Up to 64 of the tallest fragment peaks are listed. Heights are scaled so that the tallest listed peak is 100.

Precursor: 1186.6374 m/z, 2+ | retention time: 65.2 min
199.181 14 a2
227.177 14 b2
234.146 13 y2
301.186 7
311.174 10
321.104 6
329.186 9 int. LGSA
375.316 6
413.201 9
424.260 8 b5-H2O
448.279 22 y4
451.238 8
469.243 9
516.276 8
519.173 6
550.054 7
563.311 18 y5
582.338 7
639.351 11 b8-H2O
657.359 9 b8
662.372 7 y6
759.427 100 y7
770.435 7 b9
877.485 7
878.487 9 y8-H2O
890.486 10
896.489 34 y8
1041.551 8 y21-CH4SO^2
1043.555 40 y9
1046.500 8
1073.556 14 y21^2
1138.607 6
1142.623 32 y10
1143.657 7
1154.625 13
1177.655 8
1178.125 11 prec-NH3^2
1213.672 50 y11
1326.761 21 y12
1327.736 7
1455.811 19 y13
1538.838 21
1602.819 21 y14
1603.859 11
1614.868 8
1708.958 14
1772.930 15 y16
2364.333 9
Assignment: LLGSASAGIM(+15.99)EIAVFHPVDTISK
ID confidence: 0.99
Modified residues: oxidation on M10
Monoisotopic mass: 2371.2457 Da
Mass error: +6.1 ppm
Matched intensity: 70%
Backbone bonds with an ion: 15 of 22
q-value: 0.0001
Species: Saccharomyces cerevisiae
Order not fixed by the main ion series: G3-A7, T20-I21, S22-K23

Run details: The biological source of the sample is Saccharomyces cerevisiae. The protease here was trypsin. Fragmented by HCD.